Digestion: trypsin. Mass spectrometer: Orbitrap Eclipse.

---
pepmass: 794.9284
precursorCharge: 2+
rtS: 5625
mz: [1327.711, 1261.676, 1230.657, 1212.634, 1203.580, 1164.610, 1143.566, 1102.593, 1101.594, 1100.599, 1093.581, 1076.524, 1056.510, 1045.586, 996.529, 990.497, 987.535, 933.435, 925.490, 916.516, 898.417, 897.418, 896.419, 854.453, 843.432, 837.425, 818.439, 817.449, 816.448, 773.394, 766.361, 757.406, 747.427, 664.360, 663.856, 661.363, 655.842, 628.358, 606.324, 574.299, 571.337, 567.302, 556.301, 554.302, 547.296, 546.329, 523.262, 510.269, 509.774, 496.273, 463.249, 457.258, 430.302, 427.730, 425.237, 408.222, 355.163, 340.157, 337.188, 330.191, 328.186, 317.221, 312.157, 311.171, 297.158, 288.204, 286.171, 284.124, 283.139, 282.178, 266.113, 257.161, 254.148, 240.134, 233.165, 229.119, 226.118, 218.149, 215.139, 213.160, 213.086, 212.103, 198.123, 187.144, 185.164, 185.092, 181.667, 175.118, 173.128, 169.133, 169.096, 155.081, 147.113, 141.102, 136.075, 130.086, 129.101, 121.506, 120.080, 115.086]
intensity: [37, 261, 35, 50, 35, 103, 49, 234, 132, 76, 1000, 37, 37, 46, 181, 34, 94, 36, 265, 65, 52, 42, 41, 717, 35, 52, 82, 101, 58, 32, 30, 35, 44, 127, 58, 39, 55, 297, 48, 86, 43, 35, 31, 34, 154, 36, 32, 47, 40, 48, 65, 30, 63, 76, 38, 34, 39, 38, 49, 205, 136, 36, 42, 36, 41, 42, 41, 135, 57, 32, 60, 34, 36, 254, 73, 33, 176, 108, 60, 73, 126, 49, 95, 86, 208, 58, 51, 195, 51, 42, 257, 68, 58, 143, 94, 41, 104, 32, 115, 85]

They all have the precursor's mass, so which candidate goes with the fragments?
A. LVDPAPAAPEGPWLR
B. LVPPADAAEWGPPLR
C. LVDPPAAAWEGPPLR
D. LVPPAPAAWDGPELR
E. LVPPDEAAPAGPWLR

A: LVDPAPAAPEGPWLR.

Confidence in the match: 99%
Assignments:
mz,ion
141.102,PA-CO internal
155.081,GP internal
169.096,PA internal
175.118,y1
185.092,DP-CO internal
185.164,a2
213.086,DP internal
213.160,b2
240.134,APA internal
284.124,DPA internal
288.204,y2
311.171,APAA internal
312.157,VDP internal
328.186,b3
337.188,PAPA internal
355.163,APEG internal
408.222,PAPAA internal
425.237,b4
427.730,y7++
457.258,y3-NH3
463.249,y8++
496.273,b5
547.296,y10++
554.302,y4-NH3
571.337,y4
574.299,y11-NH3++
628.358,y5
664.360,b7
757.406,y6
837.425,y7-NH3
854.453,y7
925.490,y8
996.529,y9
1093.581,y10
1164.610,y11
1261.676,y12
Another precursor seems to contribute: LFPQGGAVGVDDLVAK/2 at m/z 793.43, with y1 147.113, y2 218.149, y3 317.221, y4 430.302, y8 816.448, y12 1100.599